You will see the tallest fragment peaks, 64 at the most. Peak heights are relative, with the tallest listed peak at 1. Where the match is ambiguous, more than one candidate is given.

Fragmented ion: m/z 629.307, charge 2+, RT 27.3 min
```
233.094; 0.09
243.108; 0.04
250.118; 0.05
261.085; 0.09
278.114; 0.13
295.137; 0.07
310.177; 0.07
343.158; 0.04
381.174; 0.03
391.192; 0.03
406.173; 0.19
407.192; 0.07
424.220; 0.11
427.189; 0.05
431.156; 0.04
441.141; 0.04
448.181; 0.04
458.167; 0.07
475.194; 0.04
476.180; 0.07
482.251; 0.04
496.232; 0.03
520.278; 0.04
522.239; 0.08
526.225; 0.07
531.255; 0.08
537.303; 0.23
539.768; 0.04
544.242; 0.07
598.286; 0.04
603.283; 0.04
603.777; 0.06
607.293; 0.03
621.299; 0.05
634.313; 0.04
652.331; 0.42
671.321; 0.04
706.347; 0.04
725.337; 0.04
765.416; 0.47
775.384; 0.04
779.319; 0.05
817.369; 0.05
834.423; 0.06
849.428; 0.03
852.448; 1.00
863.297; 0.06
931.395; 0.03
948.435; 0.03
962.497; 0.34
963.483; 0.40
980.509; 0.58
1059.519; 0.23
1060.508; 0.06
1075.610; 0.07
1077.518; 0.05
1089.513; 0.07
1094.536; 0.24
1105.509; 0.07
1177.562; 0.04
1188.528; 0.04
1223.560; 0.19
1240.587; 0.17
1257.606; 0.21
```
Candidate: YNQSLDLNYK (near certain)
Modifications: none
Elemental formula: C56H84N14O19
Theoretical neutral mass: 1256.6037 Da
Bonds covered: 7 of 9
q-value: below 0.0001
Neutral mass: 1256.599 Da
Fragment annotation:
mz,ion
310.177,y2
424.220,y3
537.303,y4
652.331,y5
765.416,y6
852.448,y7
980.509,y8
278.114,b2
406.173,b3
407.192,y3-17
520.278,y4-17
962.497,y8-18
963.483,y8-17
1077.518,y9-17
261.085,b2-17
475.194,b4-18
476.180,b4-17
817.369,b7-17
250.118,a2
1257.606,precursor
243.108,NQ internal

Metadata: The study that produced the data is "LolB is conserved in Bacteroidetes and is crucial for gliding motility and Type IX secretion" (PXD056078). Sample origin: Flavobacterium johnsoniae. Enzymatic digestion was performed using trypsin. Note that the instrument was timsTOF Pro.